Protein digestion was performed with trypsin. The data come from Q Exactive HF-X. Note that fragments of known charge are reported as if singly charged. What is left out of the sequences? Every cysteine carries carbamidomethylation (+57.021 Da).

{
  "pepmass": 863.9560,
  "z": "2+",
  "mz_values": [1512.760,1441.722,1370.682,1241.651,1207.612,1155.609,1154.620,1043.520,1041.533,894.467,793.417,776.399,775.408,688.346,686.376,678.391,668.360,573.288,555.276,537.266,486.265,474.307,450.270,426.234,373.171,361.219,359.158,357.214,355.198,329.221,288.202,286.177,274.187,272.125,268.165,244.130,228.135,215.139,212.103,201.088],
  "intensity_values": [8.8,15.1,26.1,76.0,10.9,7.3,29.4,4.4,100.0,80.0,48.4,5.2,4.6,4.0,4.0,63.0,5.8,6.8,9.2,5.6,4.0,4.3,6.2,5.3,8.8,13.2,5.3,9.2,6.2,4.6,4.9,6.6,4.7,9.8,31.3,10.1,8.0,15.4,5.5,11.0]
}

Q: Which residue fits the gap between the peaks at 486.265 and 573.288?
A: They sit 87.023 apart, and that matches serine (S) (residue mass 87.032).

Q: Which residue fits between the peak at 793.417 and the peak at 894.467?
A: Peak-to-peak difference 101.050; matches threonine (T), residue mass 101.048.

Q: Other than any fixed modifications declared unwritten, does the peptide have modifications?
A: Yes, it bears deamidation on N10.

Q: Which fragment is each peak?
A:
274.187 y_2 +VR
361.219 y_3 +S
474.307 y_4 +I
678.391 y_6 +GF
793.417 y_7 +N[+0.9840]
894.467 y_8 +T
1041.533 y_9 +F
1154.620 y_10 +L
1241.651 y_11 +S
1370.682 y_12 +E
1441.722 y_13 +A
1512.760 y_14 +A
215.139 b_2 +LT
286.177 b_3 +A
357.214 b_4 +A
486.265 b_5 +E
573.288 b_6 +S
686.376 b_7 +L
775.408 y_7-H2O
776.399 y_7-NH3
268.165 b_3-H2O
555.276 b_6-H2O
668.360 b_7-H2O
329.221 a_4
201.088 int(AE)
244.130 int(TAA)
272.125 int(AAE)
359.158 int(AAES)
373.171 int(TAAE)

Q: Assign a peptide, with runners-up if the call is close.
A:
- LTAAESLFTN[+0.9840]GFISVR 99%

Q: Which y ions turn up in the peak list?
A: y2, y3, y4, y6, y7, y8, y9, y10, y11, y12, y13 and y14.

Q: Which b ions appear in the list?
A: b2, b3, b4, b5, b6 and b7.

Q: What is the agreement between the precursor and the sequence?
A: The error is +2.1 ppm relative to the theoretical m/z of 863.9542.